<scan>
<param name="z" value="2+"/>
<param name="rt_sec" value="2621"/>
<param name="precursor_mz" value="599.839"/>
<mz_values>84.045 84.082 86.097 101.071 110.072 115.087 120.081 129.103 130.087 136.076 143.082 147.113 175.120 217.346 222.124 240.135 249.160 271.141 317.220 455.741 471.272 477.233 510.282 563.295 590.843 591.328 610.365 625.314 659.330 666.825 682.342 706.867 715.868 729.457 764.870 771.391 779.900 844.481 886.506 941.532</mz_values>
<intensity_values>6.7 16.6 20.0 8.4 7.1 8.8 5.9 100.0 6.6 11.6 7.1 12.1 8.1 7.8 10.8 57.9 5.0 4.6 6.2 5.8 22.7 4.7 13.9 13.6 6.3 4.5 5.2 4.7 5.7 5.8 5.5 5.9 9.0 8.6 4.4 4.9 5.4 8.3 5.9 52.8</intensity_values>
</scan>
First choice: EKPDGELLGIK
Estimated confidence: very strong
Formula: C53H91N13O18 | Theoretical neutral mass: 1197.6605 Da | Precursor neutral mass: 1197.663 Da | Order not fixed by the main ion series: E1-K2, G5-L8, G9-I10
What each peak is: 84.045 is imm. E-H2O, 84.082 is imm. K-NH3, 86.097 is imm. L/I, 129.103 is y1-H2O, 130.087 is y1-NH3, 147.113 is y1, 240.135 is b2-H2O, 317.220 is y3, 471.272 is y9^2, 591.328 is p-NH3^2, 729.457 is y7, 844.481 is y8, 941.532 is y9

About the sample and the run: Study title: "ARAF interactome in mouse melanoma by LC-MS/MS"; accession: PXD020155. The sample comes from Mus musculus. Experimental condition: strain: NRAS-mutated mouse melanoma cells; material: cultured melanoma cells; medium: HAM F-12 with 10% fetal bovine serum; extract: anti-ARAF immunoprecipitation, on-bead tryptic digest. The peptides result from digestion with trypsin. Instrument used: Q Exactive HF-X. Fragmentation used: HCD.